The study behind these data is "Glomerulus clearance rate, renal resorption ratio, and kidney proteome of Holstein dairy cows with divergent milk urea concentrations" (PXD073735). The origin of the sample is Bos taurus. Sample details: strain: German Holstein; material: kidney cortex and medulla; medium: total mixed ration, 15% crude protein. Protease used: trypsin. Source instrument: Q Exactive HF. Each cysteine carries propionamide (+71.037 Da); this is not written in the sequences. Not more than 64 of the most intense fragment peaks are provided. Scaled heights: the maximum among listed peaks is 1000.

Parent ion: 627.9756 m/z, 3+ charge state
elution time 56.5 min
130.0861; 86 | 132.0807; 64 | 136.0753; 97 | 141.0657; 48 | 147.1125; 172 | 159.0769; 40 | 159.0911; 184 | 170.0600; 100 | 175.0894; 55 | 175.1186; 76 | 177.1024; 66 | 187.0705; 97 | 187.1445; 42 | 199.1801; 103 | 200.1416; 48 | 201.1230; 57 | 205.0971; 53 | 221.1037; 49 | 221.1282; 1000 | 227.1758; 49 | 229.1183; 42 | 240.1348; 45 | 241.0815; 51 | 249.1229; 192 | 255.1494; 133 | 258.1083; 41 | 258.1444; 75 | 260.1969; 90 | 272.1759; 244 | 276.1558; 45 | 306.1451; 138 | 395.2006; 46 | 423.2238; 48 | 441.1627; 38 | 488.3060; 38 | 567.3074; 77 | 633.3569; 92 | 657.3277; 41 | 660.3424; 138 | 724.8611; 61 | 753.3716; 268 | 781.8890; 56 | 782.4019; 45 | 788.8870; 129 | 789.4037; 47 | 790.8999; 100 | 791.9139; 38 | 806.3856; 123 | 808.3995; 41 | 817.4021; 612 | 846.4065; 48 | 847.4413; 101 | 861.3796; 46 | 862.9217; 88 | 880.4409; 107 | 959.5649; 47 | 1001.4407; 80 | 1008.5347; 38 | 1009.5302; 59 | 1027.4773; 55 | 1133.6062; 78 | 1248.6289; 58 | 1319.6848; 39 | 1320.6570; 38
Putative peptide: TFGAGEADCGLRPLFEK
Conf.: confident
PTMs: only the fixed ones; Theoretical neutral mass: 1880.9091 Da; Mass error: -2.2 ppm; Share of listed intensity explained: 57%; Bond coverage: 12 of 16; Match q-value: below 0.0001; Species: Bos taurus; Order not shown by the fragments: T1-F2, G10-R12, P13-L14
Fragment matches:
147.1125 → y1
276.1558 → y2
423.2238 → y3
633.3569 → y5
959.5649 → y8
1133.6062 → y9
567.3074 → y9++
1248.6289 → y10
1319.6848 → y11
660.3424 → y11++
724.8611 → y12++
753.3716 → y13++
788.8870 → y14++
817.4021 → y15++
249.1229 → b2
306.1451 → b3
130.0861 → y1-NH3
258.1444 → y2-H2O
808.3995 → y15-H2O++
221.1282 → a2
159.0769 → internal GE-CO
177.1024 → internal FG-CO
187.0705 → internal GE
205.0971 → internal FG
258.1083 → internal AGE